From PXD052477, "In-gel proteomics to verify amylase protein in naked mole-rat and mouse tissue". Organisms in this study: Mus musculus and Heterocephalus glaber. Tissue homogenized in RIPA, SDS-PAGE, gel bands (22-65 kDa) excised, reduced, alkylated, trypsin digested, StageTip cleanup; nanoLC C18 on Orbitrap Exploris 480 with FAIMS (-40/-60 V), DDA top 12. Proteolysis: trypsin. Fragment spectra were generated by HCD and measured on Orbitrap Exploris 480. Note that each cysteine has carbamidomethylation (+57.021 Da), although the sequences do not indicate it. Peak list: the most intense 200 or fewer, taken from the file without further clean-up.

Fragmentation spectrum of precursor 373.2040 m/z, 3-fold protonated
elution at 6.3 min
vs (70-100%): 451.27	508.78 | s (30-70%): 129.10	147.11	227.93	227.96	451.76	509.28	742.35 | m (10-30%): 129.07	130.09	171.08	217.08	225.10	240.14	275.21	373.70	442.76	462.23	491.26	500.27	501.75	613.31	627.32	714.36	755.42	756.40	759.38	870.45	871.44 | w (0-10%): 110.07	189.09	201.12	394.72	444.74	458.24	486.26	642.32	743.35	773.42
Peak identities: 147.11: y1 +K, 275.21: y2 +K, 394.72: y6^2+, 451.27: y7^2+ +L, 508.78: y8^2+ +D, 217.08: b2 +TD, 486.26: b4 +LR, 714.36: b6 +NN, 129.10: y1-H2O, 130.09: y1-NH3, 442.76: y7-NH3^2+, 500.27: y8-NH3^2+, 189.09: a2, 451.76: y7^2+ iso1, 509.28: y8^2+ iso1
Suggested sequence: TDLRNNEKK
Posterior probability: 99%
Mods: none; Formula: C45H80N16O17; Theoretical neutral mass: 1116.5887 Da; Explained intensity: 53%; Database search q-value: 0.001